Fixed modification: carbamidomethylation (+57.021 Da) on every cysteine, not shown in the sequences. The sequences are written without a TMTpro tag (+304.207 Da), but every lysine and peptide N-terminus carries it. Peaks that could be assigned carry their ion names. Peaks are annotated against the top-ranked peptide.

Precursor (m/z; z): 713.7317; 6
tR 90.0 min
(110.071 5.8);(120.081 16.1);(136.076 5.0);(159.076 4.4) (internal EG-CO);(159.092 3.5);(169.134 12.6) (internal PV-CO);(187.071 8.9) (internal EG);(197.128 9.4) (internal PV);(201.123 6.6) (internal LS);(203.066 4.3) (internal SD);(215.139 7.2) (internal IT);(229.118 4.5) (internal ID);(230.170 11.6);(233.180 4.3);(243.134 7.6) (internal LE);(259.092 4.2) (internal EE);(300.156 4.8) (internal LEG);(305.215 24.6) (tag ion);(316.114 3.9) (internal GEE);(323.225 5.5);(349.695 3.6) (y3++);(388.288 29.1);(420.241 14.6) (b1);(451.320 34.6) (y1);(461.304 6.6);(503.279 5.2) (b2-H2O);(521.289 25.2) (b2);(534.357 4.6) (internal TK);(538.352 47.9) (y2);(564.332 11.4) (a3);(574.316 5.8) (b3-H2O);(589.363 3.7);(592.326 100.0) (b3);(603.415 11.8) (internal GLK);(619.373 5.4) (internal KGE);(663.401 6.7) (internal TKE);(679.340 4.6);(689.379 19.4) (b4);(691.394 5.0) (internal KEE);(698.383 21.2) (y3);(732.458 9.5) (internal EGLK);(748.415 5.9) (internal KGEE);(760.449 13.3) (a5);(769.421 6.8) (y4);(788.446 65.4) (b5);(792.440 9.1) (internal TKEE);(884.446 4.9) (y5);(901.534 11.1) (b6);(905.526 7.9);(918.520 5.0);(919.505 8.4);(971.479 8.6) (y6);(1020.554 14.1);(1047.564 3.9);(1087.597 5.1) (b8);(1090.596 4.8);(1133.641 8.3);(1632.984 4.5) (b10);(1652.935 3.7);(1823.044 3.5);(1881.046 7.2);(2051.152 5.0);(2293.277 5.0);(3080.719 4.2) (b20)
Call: DTAPVLEGLKGEEITKEEIDILSDACSK
Match probability: 98%
Alternative assignments: none in contention
Mods: only the fixed ones | Chemical formula: C162[13C]28H318N36[15N]8O62S | Calculated monoisotopic mass: 4276.3506 Da | Precursor error: -1.0 ppm | Share of listed intensity explained: 77% | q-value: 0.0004 | Protein's organism: Rattus norvegicus

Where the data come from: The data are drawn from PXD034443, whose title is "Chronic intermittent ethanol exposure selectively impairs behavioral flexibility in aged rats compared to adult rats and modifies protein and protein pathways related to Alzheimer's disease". Organism: Rattus norvegicus. Sample details: material: hippocampus; time: young adult (8 weeks old at start); tmt mix: ethanol gavage and water gavage rats; fraction: 22. Cleavage enzyme: trypsin. Instrument used: Q Exactive HF.